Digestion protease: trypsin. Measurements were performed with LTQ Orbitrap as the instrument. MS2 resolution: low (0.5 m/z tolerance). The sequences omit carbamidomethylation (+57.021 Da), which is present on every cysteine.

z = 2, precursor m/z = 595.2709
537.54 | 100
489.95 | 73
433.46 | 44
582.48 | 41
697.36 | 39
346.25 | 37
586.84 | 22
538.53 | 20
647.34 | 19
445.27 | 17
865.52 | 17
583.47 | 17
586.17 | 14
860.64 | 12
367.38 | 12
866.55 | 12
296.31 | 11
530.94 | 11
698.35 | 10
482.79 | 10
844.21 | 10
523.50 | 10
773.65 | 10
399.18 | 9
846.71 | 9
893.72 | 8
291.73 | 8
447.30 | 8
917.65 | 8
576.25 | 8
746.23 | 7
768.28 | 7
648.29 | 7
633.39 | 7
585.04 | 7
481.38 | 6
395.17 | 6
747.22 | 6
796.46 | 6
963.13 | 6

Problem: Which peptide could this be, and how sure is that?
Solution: [Acetyl]-ALS[Phospho]VDHVNGR
Chance of being right: 0.99
Alternatives: n/a

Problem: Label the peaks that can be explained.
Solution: y5 2+ (291.73) | b3-H3PO4 (296.31) | y3 (346.25) | b4-H3PO4 (395.17) | y7 2+ (399.18) | y8-H3PO4 2+ (433.46) | y4 (445.27) | y9-H3PO4 2+ (489.95) | y5 (582.48) | y5 M+1 (583.47) | precursor-H2O 2+ (586.17) | b6-H3PO4 (647.34) | b6-H3PO4 M+1 (648.29) | y6 (697.36) | y6 M+1 (698.35) | y7 (796.46) | y8-H3PO4 (865.52) | y8-H3PO4 M+1 (866.55) | b9-H3PO4 (917.65)

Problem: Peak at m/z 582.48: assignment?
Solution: The ion y5 gives the peak at m/z 582.48; it corresponds to the last 5 residues (HVNGR), charge 1+.